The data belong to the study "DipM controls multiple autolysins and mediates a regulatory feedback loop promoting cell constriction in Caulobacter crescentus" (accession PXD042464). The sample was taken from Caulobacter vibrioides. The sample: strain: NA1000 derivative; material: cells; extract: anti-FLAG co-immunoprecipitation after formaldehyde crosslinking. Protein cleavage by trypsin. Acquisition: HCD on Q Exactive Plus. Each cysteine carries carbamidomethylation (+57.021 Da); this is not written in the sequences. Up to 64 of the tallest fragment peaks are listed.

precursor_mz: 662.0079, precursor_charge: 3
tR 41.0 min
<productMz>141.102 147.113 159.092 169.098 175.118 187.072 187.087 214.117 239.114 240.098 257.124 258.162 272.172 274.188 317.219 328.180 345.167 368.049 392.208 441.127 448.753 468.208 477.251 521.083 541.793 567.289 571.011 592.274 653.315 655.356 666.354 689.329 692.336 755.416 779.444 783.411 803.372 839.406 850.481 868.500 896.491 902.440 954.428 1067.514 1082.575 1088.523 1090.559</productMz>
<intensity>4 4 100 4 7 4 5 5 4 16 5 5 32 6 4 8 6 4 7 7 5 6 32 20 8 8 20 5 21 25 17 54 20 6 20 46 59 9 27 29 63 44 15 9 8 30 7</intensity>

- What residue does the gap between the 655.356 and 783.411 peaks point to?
  They sit 128.055 apart, and that matches glutamine (Q) (residue mass 128.059).

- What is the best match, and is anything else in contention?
  QRLAGEQLWVNPDCGLK (99%)

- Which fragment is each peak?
  147.113 [y1]; 159.092 [imm W]; 187.072 [int. GE]; 214.117 [int. VN]; 317.219 [y3]; 328.180 [b6(2+)]; 345.167 [y6(2+)]; 392.208 [b7(2+)]; 448.753 [b8(2+)]; 477.251 [y4]; 541.793 [b9(2+)]; 567.289 [y15(3+)]; 592.274 [y5]; 655.356 [b6]; 689.329 [y6]; 755.416 [a7]; 783.411 [b7]; 803.372 [y7]; 868.500 [a8]; 896.491 [b8]; 902.440 [y8]; 1082.575 [b9]; 1088.523 [y9]